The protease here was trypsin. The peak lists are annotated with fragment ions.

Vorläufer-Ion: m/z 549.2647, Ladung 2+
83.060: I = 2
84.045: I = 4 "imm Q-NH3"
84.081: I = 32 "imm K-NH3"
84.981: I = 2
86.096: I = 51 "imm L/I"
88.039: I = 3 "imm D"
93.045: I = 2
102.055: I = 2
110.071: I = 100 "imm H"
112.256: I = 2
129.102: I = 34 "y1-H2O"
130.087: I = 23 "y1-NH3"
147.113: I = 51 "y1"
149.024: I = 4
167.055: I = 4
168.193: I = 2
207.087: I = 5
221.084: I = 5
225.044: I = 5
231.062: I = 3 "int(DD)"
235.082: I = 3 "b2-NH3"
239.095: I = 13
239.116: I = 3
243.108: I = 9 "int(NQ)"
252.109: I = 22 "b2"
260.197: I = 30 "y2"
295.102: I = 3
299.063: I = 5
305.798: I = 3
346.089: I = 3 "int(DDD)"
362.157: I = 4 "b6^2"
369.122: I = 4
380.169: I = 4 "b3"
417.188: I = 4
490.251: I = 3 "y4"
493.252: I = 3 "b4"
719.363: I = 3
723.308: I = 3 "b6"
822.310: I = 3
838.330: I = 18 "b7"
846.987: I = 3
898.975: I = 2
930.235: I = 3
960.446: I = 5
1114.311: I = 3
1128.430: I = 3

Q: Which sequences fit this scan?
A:
1) HNQLDDDIK (99%)

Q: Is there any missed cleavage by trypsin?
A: None.

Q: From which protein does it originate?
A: DUF465 domain-containing protein (DB721_03935, A0A0B2DYB6, Helicobacter pylori), residues 26 to 34; it is shared, with other genes numbering 9.

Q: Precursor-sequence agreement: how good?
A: The m/z should be 549.2647 in theory, so the error is 0.0 ppm.